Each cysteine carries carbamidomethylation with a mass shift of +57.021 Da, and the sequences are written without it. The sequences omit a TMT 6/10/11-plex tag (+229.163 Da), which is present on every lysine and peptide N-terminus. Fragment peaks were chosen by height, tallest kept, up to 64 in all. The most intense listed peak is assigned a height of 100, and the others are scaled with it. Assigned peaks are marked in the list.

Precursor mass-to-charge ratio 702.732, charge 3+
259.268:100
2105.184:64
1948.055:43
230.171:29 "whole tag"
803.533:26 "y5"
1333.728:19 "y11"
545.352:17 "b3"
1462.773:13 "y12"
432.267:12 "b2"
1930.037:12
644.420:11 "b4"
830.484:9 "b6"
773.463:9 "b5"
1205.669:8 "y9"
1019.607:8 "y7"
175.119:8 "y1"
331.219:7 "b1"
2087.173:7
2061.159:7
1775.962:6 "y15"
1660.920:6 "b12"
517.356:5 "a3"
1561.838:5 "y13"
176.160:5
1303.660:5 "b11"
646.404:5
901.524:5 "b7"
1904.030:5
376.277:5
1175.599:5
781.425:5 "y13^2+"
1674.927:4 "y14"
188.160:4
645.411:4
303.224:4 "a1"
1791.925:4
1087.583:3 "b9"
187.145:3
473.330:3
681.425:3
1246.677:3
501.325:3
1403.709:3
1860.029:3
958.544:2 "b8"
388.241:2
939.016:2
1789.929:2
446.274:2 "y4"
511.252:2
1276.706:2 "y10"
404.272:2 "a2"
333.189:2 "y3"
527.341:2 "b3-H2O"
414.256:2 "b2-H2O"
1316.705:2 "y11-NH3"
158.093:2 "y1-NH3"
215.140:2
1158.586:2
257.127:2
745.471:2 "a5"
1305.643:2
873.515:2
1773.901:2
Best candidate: TTIVEGAGETDKISAR 99%
Mods: only the fixed ones
Monoisotopic mass: 2105.1734 Da
Backbone bonds with an ion: 13 of 15
From protein: Chaperonin GroEL (groEL, P28598)
Position in protein: 328-343
Species: Bacillus subtilis

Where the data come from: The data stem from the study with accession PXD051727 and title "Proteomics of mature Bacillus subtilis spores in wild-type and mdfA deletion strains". Sample source (organism): Bacillus subtilis PY79. Experimental condition: strain: PY79; material: mature spores; extract: high pH reversed-phase peptide fraction; fraction: 3. The sample was digested using trypsin. The measurements were made on Orbitrap Fusion.